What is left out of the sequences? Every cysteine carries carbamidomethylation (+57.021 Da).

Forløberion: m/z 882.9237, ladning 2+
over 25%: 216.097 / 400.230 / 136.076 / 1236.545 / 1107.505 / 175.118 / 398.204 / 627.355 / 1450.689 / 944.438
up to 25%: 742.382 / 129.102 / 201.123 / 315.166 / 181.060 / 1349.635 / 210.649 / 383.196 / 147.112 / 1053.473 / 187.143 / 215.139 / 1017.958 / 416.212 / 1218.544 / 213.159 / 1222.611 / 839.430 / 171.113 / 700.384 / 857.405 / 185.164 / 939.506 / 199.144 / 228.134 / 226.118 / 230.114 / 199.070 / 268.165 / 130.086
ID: SQVTIEYSDDNIPQR, probability 99%
Mods: none
Theoretical neutral mass: 1763.8326 Da
Precursor error: +0.1 ppm
Cleavages seen: 11 of 14
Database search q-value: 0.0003
Neutral mass: 1763.833 Da
Ions assigned:
imm. Y: 136.08
y1: 175.12
int. TI-CO: 187.14
b2-NH3: 199.07
int. VT: 201.12
int. TI: 215.14
b2: 216.10
int. PQ: 226.12
int. QV: 228.13
b3: 315.17
b4-H2O: 398.20
y3: 400.23
b4: 416.21
y5: 627.36
y6: 742.38
y7: 857.41
y8: 944.44
y9: 1107.51
y10-H2O: 1218.54
y10: 1236.55
y11: 1349.64
y12: 1450.69

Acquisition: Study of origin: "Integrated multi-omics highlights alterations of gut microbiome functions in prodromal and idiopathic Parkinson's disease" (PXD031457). Conditions of this sample: organism: human gut metagenome; material: feces. The protein sample was treated with trypsin for digestion. What were the spectra measured on? Q Exactive HF.